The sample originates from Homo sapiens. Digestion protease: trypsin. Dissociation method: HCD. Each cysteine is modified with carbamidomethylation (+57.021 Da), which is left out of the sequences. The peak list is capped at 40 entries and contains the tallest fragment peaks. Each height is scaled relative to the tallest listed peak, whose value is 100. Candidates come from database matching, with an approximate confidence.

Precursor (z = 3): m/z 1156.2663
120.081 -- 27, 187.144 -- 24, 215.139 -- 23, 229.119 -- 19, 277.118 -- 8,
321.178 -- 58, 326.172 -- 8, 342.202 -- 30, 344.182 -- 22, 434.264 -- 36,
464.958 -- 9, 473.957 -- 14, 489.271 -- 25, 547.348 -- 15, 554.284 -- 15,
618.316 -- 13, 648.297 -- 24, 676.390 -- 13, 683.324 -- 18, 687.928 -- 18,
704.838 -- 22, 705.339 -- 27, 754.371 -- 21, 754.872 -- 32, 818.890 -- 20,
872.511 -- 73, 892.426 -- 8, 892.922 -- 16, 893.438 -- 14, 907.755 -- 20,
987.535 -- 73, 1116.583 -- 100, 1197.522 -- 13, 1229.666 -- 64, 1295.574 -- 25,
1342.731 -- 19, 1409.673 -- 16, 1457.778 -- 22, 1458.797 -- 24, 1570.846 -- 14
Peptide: TIEFDGEFAADVLVEFLLDLIEDPVEIISSK, probability 90%
Precursor mass error: +2.2 ppm
Explained intensity: 67%
Bonds covered: 14 of 30
From protein: Calsequestrin-2 (CASQ2, O14958)
Taxon: Homo sapiens
Peak identities: 321.178 -> y3, 434.264 -> y4, 547.348 -> y5, 676.390 -> y6, 872.511 -> y8, 987.535 -> y9, 1116.583 -> y10, 1229.666 -> y11, 1342.731 -> y12, 1457.778 -> y13, 1570.846 -> y14, 215.139 -> b2, 344.182 -> b3, 1295.574 -> b12, 326.172 -> b3-H2O, 187.144 -> a2, 229.119 -> internal VE, 277.118 -> internal EF, 342.202 -> internal LVE, 489.271 -> internal LVEF, 120.081 -> imm(F)